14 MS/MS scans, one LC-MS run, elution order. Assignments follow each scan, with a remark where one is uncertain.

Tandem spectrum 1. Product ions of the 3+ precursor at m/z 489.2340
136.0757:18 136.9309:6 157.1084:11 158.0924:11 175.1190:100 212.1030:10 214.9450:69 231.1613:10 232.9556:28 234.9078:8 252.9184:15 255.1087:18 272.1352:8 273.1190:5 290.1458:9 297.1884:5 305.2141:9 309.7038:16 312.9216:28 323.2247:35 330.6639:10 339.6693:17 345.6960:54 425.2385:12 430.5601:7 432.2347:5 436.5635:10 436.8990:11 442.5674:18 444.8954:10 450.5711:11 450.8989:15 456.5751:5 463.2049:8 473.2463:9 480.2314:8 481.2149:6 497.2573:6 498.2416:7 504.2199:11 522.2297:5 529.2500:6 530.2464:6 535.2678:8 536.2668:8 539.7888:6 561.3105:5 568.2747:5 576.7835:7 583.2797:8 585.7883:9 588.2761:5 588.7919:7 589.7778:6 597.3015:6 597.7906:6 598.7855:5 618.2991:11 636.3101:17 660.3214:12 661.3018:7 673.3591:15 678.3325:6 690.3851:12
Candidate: (+304.21)-RNDYS(+79.97)RDR - 0.95
Chemical formula: C50[13C]7H94N19[15N]2O22P
Explained intensity: 36%
Fragment annotation: y1 at 175.1190, y2 at 290.1458, b1^2 at 231.1613, b3 at 690.3851, b3^2 at 345.6960, y1-H2O at 157.1084, y1-NH3 at 158.0924, y2-H2O at 272.1352, y2-NH3 at 273.1190, y5-H3PO4 at 678.3325, y5-H3PO4^2 at 339.6693, b3-NH3 at 673.3591, b6-H3PO4^2 at 539.7888, b7-H3PO4^2 at 597.3015, parent-H3PO4^3 at 456.5751, Imm-Y at 136.0757, tag ion at 305.2141

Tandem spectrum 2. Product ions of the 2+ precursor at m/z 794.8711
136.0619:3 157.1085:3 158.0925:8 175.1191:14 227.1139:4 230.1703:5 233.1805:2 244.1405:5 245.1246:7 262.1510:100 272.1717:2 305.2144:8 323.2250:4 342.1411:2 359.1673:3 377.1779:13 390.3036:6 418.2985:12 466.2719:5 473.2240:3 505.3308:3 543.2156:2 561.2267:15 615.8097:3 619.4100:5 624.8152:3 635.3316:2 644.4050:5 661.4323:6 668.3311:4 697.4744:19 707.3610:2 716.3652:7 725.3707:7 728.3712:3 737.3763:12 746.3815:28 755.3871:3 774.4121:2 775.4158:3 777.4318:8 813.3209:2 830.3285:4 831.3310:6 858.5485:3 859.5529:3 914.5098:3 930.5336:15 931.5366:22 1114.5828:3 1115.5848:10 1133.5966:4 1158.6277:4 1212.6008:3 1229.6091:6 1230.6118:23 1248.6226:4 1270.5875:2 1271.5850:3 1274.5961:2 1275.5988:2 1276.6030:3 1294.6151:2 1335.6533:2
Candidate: (+304.21)-ISRPGDS(+79.97)DDSR - 0.99
Chemical formula: C54[13C]7H103N18[15N]2O27P
Explained intensity: 49%
Species: Mus musculus
Fragment annotation: y1 at 175.1191, y2 at 262.1510, y3 at 377.1779, b1 at 418.2985, b2 at 505.3308, b3 at 661.4323, b6 at 930.5336, y1-H2O at 157.1085, y1-NH3 at 158.0925, y2-H2O at 244.1405, y2-NH3 at 245.1246, y3-H2O at 359.1673, y5-H3PO4 at 561.2267, y8-H3PO4 at 830.3285, b3-NH3 at 644.4050, b8-H3PO4 at 1114.5828, b9-H3PO4 at 1229.6091, a1 at 390.3036, tag ion at 305.2144

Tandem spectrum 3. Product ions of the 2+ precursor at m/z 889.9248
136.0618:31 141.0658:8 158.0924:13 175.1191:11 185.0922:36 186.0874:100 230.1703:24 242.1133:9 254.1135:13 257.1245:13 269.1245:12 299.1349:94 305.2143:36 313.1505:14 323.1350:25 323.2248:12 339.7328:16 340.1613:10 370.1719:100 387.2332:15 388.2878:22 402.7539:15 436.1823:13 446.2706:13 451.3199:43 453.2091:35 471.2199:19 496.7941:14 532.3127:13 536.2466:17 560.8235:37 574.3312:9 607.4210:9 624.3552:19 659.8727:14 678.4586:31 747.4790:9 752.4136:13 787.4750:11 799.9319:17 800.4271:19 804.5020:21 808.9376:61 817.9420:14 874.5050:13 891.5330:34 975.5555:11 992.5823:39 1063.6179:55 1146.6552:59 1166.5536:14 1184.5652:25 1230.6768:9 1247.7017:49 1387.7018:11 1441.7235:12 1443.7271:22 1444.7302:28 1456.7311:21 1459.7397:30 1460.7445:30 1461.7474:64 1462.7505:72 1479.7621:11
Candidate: (+42.01)-AANATM(+15.99)ATSGS(+79.97)ARK(+304.21) - 0.99
Chemical formula: C62[13C]7H121N20[15N]2O28PS
Explained intensity: 36%
Species: Mus musculus
Fragment annotation: y1 at 451.3199, y2 at 607.4210, y3 at 678.4586, b2 at 185.0922, b3 at 299.1349, b4 at 370.1719, b5 at 471.2199, y4-H3PO4 at 747.4790, y5-H3PO4 at 804.5020, y6-H3PO4 at 891.5330, y7-H3PO4 at 992.5823, y7-H3PO4^2 at 496.7941, y8-H3PO4 at 1063.6179, y8-H3PO4^2 at 532.3127, b5-H2O at 453.2091, internal ANA at 257.1245, tag ion at 305.2143

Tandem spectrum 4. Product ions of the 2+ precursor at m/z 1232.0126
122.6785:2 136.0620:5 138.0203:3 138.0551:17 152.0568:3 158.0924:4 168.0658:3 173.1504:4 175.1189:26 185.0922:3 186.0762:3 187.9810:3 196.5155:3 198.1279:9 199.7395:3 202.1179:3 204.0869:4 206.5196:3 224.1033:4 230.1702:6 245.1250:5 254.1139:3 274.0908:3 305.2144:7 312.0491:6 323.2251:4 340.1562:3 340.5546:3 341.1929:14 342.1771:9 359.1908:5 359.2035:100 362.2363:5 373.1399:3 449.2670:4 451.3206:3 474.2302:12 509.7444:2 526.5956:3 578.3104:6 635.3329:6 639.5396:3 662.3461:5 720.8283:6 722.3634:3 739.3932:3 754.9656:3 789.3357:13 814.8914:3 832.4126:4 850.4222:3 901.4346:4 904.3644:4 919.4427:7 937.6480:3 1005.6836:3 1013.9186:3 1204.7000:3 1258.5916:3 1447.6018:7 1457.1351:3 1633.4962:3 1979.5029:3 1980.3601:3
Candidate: (+304.21)-GSEGSQS(+79.97)PGSSVDDAEDDPSR - 0.80; or (+304.21)-GSEGSQSPGSS(+79.97)VDDAEDDPSR - 0.10; or (+304.21)-GSEGSQSPGS(+79.97)SVDDAEDDPSR - 0.10
Same sequence; the site is what is uncertain.
Species: Mus musculus
Fragment annotation under the best match: y1 at 175.1189, y3 at 359.2035, y4 at 474.2302, y7 at 789.3357, y8 at 904.3644, b1 at 362.2363, b2 at 449.2670, b3 at 578.3104, b4 at 635.3329, b5 at 722.3634, b6 at 850.4222, y1-NH3 at 158.0924, y2-NH3 at 245.1250, y3-H2O at 341.1929, y3-NH3 at 342.1771, b6-H2O at 832.4126, b7-H3PO4 at 919.4427, internal PS at 185.0922, tag ion at 305.2144

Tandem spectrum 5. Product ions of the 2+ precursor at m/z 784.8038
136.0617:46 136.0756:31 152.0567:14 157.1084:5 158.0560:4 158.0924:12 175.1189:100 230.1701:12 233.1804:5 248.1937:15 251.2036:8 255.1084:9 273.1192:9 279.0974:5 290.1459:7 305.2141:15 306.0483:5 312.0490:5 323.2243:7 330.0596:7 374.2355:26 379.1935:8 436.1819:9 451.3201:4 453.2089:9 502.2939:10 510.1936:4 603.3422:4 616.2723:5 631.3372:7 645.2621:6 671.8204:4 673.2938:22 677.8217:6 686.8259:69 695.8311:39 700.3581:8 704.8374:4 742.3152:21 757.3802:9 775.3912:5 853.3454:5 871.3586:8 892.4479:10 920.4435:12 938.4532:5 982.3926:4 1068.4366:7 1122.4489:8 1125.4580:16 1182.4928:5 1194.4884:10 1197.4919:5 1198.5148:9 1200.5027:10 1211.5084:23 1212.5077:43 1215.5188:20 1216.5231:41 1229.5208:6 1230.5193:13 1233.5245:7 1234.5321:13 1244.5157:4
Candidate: (+304.21)-S(+79.97)QES(+79.97)GYYDR - 0.99
Chemical formula: C54[13C]7H92N14[15N]2O28P2
Explained intensity: 31%
Fragment annotation: y1 at 175.1189, y2 at 290.1459, y3 at 453.2089, y4 at 616.2723, y5 at 673.2938, y1-H2O at 157.1084, y1-NH3 at 158.0924, y2-NH3 at 273.1192, y3-NH3 at 436.1819, y6-H3PO4 at 742.3152, y7-H3PO4 at 871.3586, b2-H3PO4 at 502.2939, b3-H3PO4 at 631.3372, Imm-Y at 136.0756, tag ion at 305.2141

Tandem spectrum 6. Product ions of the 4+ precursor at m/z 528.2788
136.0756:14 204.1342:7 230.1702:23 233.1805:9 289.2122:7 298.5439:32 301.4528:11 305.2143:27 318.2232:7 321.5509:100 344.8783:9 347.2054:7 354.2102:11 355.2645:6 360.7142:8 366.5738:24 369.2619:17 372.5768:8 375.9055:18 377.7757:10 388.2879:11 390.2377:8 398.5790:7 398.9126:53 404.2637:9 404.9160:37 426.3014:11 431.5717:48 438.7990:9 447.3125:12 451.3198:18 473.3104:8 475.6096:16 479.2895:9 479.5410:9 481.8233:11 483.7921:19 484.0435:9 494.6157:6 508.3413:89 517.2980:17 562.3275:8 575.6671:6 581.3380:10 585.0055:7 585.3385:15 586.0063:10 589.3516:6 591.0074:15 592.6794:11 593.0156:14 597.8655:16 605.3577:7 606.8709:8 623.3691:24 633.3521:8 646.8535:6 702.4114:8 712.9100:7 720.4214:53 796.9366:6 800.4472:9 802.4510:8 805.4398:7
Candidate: (+304.21)-K(+304.21)RS(+79.97)YS(+79.97)PDGK(+304.21) - 0.75; or (+304.21)-K(+304.21)RS(+79.97)Y(+79.97)SPDGK(+304.21) - 0.15; or (+304.21)-K(+304.21)RSY(+79.97)S(+79.97)PDGK(+304.21) - 0.10
Same sequence; the site is what is uncertain.
Fragment annotation under the best match: y1 at 451.3198, y2 at 508.3413, y3 at 623.3691, y4 at 720.4214, y4^2 at 360.7142, b1^2 at 369.2619, b2^2 at 447.3125, b2^3 at 298.5439, b3^3 at 354.2102, y3-H2O at 605.3577, y4-H2O at 702.4114, b2-NH3^2 at 438.7990, b3-H3PO4^2 at 481.8233, b5-H3PO4^2 at 646.8535, Imm-Y at 136.0756, tag ion at 305.2143

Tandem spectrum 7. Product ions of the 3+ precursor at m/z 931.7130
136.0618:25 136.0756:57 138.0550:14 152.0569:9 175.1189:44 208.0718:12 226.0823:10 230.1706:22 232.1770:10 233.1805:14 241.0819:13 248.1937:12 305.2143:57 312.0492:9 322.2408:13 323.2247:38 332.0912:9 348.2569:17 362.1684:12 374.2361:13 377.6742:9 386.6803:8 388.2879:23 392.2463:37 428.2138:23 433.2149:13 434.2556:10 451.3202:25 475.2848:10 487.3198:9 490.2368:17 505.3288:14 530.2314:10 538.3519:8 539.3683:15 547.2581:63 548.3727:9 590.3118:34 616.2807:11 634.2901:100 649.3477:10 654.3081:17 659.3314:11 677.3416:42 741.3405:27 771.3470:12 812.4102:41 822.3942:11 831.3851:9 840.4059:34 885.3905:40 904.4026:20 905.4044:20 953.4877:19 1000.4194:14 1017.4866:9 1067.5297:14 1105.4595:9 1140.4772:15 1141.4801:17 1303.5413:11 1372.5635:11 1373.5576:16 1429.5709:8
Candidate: (+304.21)-SM(+15.99)DSYLNQS(+79.97)YGM(+15.99)DNHSGGGGGSR - 0.70; or (+304.21)-SM(+15.99)DSYLNQSY(+79.97)GM(+15.99)DNHSGGGGGSR - 0.25
Same sequence; the site is what is uncertain.
Fragment annotation under the best match: y1 at 175.1189, y5 at 433.2149, y6 at 490.2368, y7 at 547.2581, y8 at 634.2901, y9 at 771.3470, y10 at 885.3905, y11 at 1000.4194, b1 at 392.2463, b3 at 654.3081, b4 at 741.3405, b5 at 904.4026, b6 at 1017.4866, y7-NH3 at 530.2314, y8-H2O at 616.2807, y13-CH4SO at 1140.4772, y14-CH4SO at 1303.5413, b2-CH4SO at 475.2848, b3-CH4SO at 590.3118, b4-CH4SO at 677.3416, b5-CH4SO at 840.4059, b6-CH4SO at 953.4877, b7-CH4SO at 1067.5297, Imm-Y at 136.0756, tag ion at 305.2143, b5 M+1 at 905.4044, y13-CH4SO M+1 at 1141.4801

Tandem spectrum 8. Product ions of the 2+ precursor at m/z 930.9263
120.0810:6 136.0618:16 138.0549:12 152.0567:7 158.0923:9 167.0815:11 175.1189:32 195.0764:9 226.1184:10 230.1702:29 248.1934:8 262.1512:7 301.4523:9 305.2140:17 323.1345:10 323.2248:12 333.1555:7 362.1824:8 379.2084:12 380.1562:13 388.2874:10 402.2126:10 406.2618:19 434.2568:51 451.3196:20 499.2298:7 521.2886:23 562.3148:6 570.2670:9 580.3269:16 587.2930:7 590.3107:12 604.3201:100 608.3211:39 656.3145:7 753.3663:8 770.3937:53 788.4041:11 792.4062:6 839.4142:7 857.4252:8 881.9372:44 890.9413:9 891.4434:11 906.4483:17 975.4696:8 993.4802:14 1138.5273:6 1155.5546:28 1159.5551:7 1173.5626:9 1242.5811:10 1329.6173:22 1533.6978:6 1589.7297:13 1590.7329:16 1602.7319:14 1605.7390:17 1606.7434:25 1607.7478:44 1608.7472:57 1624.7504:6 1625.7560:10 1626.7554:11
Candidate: (+304.21)-ESSPSNSPS(+79.97)PQGFR - 0.95
Chemical formula: C69[13C]7H119N20[15N]2O30P
Explained intensity: 54%
Species: Mus musculus
Fragment annotation: y1 at 175.1189, y3 at 379.2084, y5 at 604.3201, b1 at 434.2568, b2 at 521.2886, b3 at 608.3211, b5 at 792.4062, b6 at 906.4483, b7 at 993.4802, y1-NH3 at 158.0923, y3-NH3 at 362.1824, y5-NH3 at 587.2930, y7-H3PO4 at 770.3937, y8-H3PO4 at 857.4252, y11-H3PO4 at 1155.5546, y12-H3PO4 at 1242.5811, y13-H3PO4 at 1329.6173, b3-H2O at 590.3107, b7-H2O at 975.4696, b9-H3PO4 at 1159.5551, a1 at 406.2618, a3 at 580.3269, parent-H3PO4^2 at 881.9372, internal PQ at 226.1184, internal QGF at 333.1555, Imm-F at 120.0810, tag ion at 305.2140

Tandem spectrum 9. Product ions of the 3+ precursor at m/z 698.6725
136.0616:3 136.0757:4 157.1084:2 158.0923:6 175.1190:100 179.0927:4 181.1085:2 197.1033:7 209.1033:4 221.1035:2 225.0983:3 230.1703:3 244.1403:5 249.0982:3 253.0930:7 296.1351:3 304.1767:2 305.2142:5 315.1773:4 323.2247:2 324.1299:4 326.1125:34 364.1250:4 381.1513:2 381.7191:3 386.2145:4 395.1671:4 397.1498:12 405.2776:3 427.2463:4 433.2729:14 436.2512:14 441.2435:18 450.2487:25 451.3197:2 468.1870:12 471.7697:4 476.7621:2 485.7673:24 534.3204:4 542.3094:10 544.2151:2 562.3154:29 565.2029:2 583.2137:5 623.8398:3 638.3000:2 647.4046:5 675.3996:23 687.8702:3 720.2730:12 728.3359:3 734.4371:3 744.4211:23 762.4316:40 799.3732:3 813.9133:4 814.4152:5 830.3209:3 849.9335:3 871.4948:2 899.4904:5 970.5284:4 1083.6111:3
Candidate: (+304.21)-EAAVSHAGS(+79.97)M(+15.99)HRERR - 0.90
Chemical formula: C75[13C]7H138N29[15N]2O29PS
Explained intensity: 55%
Species: Mus musculus
Fragment annotation: y1 at 175.1190, b4 at 675.3996, b5 at 762.4316, b6 at 899.4904, b6^2 at 450.2487, b7 at 970.5284, b7^2 at 485.7673, y1-H2O at 157.1084, y1-NH3 at 158.0923, b5-H2O at 744.4211, b6-H2O^2 at 441.2435, b7-H2O^2 at 476.7621, a4 at 647.4046, a5 at 734.4371, a6 at 871.4948, internal HA-CO at 181.1085, internal SH-CO at 197.1033, internal HA at 209.1033, internal SH at 225.0983, internal SHA at 296.1351, tag ion at 305.2142

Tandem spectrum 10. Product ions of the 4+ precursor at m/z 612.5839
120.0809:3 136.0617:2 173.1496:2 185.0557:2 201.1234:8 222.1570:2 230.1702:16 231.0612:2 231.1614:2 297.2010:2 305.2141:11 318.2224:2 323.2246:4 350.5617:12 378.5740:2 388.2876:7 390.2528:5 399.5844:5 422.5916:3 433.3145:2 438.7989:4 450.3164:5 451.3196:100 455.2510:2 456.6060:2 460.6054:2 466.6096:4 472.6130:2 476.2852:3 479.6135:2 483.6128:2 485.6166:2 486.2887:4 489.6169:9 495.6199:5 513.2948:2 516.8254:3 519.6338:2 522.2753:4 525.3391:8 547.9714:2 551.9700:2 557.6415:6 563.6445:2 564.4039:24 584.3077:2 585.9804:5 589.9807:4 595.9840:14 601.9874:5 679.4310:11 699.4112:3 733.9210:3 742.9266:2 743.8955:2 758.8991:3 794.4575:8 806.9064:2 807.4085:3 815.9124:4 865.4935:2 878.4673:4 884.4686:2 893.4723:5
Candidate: (+304.21)-RK(+304.21)SS(+79.97)FSNSADDIK(+304.21) - 0.60; or (+304.21)-RK(+304.21)S(+79.97)SFSNSADDIK(+304.21) - 0.35
Same sequence; the site is what is uncertain.
Species: Mus musculus
Fragment annotation under the best match: y1 at 451.3196, y2 at 564.4039, y3 at 679.4310, y4 at 794.4575, y5 at 865.4935, b1^2 at 231.1614, b2-NH3^2 at 438.7989, b4-H3PO4^2 at 525.3391, b7-H3PO4^2 at 699.4112, b8-H3PO4^2 at 742.9266, b11-H3PO4^2 at 893.4723, internal DD at 231.0612, Imm-F at 120.0809, tag ion at 305.2141

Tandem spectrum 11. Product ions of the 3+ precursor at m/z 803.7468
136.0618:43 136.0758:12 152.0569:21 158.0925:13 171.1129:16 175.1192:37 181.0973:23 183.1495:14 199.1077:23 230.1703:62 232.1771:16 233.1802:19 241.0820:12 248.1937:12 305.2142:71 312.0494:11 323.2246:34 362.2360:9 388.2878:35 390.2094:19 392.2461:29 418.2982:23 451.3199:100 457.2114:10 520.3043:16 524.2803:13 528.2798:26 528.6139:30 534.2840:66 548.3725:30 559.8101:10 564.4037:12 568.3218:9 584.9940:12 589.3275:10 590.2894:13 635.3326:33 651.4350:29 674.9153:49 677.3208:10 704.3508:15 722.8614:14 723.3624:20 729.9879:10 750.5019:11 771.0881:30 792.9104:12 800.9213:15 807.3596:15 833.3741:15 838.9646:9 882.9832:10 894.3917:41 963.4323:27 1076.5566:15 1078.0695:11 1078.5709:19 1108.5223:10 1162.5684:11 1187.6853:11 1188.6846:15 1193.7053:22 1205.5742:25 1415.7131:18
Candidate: (+304.21)-SQDS(+79.97)GSDNRINTVSLK(+304.21) - 0.75; or (+304.21)-SQDSGS(+79.97)DNRINTVSLK(+304.21) - 0.25
Same sequence; the site is what is uncertain.
Species: Mus musculus
Fragment annotation under the best match: y1 at 451.3199, y2 at 564.4037, y3 at 651.4350, y4 at 750.5019, y9^2 at 674.9153, b1 at 392.2461, b2 at 520.3043, b3 at 635.3326, y13-H3PO4^2 at 838.9646, b4-H3PO4 at 704.3508, b7-H3PO4 at 963.4323, parent-H3PO4^3 at 771.0881, tag ion at 305.2142

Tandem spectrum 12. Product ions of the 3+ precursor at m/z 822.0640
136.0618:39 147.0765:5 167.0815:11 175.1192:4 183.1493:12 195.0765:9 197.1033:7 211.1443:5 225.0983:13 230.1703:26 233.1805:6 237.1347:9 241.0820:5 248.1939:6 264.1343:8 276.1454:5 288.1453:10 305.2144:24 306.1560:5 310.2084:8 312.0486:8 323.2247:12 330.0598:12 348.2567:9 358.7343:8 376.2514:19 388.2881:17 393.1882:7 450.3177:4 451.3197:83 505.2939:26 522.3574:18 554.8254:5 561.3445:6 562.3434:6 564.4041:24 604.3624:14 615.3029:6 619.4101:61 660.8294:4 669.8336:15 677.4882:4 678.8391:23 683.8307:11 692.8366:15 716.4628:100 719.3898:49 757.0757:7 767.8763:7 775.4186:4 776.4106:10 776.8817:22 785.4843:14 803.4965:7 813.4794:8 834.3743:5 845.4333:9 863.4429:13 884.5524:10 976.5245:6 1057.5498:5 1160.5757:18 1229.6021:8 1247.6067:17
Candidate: (+304.21)-AEVDGSLS(+79.97)DSHVS(+79.97)PPAK(+304.21) - 0.90; or (+304.21)-AEVDGSLSDS(+79.97)HVS(+79.97)PPAK(+304.21) - 0.10
Same sequence; the site is what is uncertain.
Chemical formula: C87[13C]14H166N22[15N]4O40P2
Explained intensity: 59%
Species: Mus musculus
Fragment annotation under the best match: y1 at 451.3197, y2 at 522.3574, y3 at 619.4101, y3^2 at 310.2084, y4 at 716.4628, y4^2 at 358.7343, b1 at 376.2514, b2 at 505.2939, b3 at 604.3624, b4 at 719.3898, b5 at 776.4106, b6 at 863.4429, b7 at 976.5245, y5-H3PO4 at 785.4843, y6-H3PO4 at 884.5524, y8-H3PO4^2 at 554.8254, b6-H2O at 845.4333, b9-H3PO4 at 1160.5757, b10-H3PO4 at 1247.6067, b11-H3PO4^2 at 692.8366, a1 at 348.2567, internal SH-CO at 197.1033, internal SH at 225.0983, internal HV at 237.1347, tag ion at 305.2144

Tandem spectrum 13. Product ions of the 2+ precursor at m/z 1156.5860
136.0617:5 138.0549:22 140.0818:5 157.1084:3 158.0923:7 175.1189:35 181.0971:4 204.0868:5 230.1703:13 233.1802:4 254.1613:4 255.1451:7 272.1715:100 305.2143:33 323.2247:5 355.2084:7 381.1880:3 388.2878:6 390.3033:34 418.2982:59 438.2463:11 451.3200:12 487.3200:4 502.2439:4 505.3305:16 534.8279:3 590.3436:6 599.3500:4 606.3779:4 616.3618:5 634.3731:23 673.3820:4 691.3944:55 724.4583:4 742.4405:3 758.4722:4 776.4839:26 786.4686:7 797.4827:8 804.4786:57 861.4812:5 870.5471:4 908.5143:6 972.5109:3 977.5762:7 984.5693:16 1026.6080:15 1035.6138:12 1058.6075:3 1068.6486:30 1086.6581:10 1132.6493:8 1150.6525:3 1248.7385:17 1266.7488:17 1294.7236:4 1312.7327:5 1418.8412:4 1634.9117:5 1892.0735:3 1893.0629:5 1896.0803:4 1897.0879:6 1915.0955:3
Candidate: (+304.21)-ISEGLPT(+79.97)PTK(+304.21)M(+15.99)T(+79.97)PR - 0.98
Chemical formula: C82[13C]14H166N20[15N]4O34P2S
Explained intensity: 63%
Species: Mus musculus
Fragment annotation: y1 at 175.1189, y2 at 272.1715, b1 at 418.2982, b2 at 505.3305, b3 at 634.3731, b4 at 691.3944, b5 at 804.4786, y1-H2O at 157.1084, y1-NH3 at 158.0923, y2-H2O at 254.1613, y2-NH3 at 255.1451, y3-H3PO4 at 355.2084, y4-H3PO4 at 502.2439, y7-H3PO4 at 1132.6493, b2-H2O at 487.3200, b3-H2O at 616.3618, b4-H2O at 673.3820, b5-H2O at 786.4686, b7-H3PO4 at 984.5693, a1 at 390.3033, a3 at 606.3779, a5 at 776.4839, tag ion at 305.2143

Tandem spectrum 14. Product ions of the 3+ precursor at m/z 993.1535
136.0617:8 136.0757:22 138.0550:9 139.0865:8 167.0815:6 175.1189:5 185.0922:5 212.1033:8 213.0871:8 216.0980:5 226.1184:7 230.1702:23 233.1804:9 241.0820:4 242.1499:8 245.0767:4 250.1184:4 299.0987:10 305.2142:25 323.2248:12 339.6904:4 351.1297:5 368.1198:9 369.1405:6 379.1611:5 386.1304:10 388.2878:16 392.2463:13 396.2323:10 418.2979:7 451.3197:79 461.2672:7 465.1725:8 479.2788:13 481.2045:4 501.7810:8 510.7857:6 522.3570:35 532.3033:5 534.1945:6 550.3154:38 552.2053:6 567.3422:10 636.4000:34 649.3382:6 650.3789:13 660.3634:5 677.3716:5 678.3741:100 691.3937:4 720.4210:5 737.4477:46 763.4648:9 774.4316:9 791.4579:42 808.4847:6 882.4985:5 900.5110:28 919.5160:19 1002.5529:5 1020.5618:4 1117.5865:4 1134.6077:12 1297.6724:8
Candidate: (+304.21)-SSAQLQTNYPSSDNS(+79.97)LYTNAK(+304.21) - 0.35; or (+304.21)-SSAQLQTNYPS(+79.97)SDNSLYTNAK(+304.21) - 0.35; or (+304.21)-SSAQLQTNYPSS(+79.97)DNSLYTNAK(+304.21) - 0.30
Same sequence; the site is what is uncertain.
Species: Mus musculus
Fragment annotation under the best match: y1 at 451.3197, y2 at 522.3570, y3 at 636.4000, y4 at 737.4477, y5 at 900.5110, b1 at 392.2463, b2 at 479.2788, b3 at 550.3154, b4 at 678.3741, b5 at 791.4579, b6 at 919.5160, b7 at 1020.5618, b8 at 1134.6077, b9 at 1297.6724, y4-NH3 at 720.4210, y5-H2O at 882.4985, b2-H2O at 461.2672, b3-H2O at 532.3033, b4-H2O at 660.3634, b5-NH3 at 774.4316, b7-H2O at 1002.5529, b8-NH3 at 1117.5865, a4 at 650.3789, a5 at 763.4648, internal PS-H2O at 167.0815, internal PS at 185.0922, internal TN at 216.0980, internal QL at 242.1499, internal TNY at 379.1611, Imm-Y at 136.0757, tag ion at 305.2142

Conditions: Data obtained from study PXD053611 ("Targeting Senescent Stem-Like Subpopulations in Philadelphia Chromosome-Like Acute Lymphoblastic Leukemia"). The sample is from Mus musculus. Experimental condition: run type: fraction series; material: leukemia cells from xenograft; health: CRLF2-rearranged Ph-like B-cell acute lymphoblastic leukemia; treatment: ruxolitinib in vivo; extract: TiO2 phosphopeptide enrichment; mixed channels: ruxolitinib 0, 3, 7, 28, 56 days in two xenograft models; fraction: 2. The digesting enzyme was trypsin. Spectra from Q Exactive HF, fragmentation method HCD.